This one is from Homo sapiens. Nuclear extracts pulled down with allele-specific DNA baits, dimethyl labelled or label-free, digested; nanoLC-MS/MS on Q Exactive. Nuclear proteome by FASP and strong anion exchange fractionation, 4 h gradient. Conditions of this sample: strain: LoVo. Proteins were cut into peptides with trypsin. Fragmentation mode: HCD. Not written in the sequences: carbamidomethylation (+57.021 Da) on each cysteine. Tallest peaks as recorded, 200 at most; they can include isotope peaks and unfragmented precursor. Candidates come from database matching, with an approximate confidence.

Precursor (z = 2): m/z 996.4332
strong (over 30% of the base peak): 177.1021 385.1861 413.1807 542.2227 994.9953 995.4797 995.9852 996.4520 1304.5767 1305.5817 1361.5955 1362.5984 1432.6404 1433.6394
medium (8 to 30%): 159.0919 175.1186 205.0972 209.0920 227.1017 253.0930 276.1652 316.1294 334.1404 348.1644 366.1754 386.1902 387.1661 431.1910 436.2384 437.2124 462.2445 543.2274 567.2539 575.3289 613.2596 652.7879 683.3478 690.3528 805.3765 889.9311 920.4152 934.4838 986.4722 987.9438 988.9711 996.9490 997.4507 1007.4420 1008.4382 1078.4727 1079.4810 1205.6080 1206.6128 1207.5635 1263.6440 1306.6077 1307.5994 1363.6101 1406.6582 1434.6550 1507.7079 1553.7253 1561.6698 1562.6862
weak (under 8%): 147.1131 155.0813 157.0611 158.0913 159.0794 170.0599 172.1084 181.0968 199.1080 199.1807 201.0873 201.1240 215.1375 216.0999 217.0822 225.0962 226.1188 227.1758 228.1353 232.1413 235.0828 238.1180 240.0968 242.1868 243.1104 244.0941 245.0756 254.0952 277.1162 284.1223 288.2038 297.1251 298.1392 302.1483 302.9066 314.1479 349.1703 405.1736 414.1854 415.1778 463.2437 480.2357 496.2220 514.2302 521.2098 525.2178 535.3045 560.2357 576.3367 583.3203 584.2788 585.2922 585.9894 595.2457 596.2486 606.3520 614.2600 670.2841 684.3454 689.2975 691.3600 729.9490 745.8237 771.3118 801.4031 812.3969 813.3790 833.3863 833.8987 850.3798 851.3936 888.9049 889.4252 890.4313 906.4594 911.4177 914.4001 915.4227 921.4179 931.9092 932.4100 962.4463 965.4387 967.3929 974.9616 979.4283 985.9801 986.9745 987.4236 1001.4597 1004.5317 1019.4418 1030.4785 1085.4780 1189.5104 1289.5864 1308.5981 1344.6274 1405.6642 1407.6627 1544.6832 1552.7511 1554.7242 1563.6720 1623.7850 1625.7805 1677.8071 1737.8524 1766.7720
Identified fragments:
ion	m/z
y1	175.1186
y2	276.1652
y3	462.2445
y4	575.3289
y5	690.3528
y6	805.3765
y7	920.4152
y8	1007.4420
y9	1078.4727
y11	1304.5767
y11++	652.7879
y12	1361.5955
y13	1432.6404
y14	1561.6698
y17++	931.9092
b2	227.1017
b3	284.1223
b4	431.1910
b5	560.2357
b9	914.4001
y1-NH3	158.0913
y10-H2O	1189.5104
b2-H2O	209.0920
b4-H2O	413.1807
b5-H2O	542.2227
b6-H2O	613.2596
b7-H2O	670.2841
a2	199.1080
precursor-H2O++	987.4236
PG internal	155.0813
GF-CO internal	177.1021
EA internal	201.0873
GF internal	205.0972
AGP internal	226.1188
FE internal	277.1162
PEA internal	298.1392
PGF internal	302.1483
GFE-H2O internal	316.1294
GFE internal	334.1404
GFEA internal	405.1736
W immonium	159.0919
b4-H2O iso1	414.1854
y3 iso1	463.2437
b5-H2O iso1	543.2274
y4 iso1	576.3367
b6-H2O iso1	614.2600
y5 iso1	691.3600
y7 iso1	921.4179
y17++ iso1	932.4100
y8 iso1	1008.4382
y9 iso1	1079.4810
y11 iso1	1305.5817
y12 iso1	1362.5984
y12 iso2	1363.6101
y13 iso1	1433.6394
y13 iso2	1434.6550
y14 iso1	1562.6862
Leading candidate: EPGFEAGPEASDDDLWTR
ID confidence: secure
Modifications: none
Elemental formula: C86H122N22O33
From protein: Trinucleotide repeat-containing gene 18 protein (TNRC18, O15417)
Measured neutral mass: 1990.852 Da
Order not fixed by the main ion series: P8-E9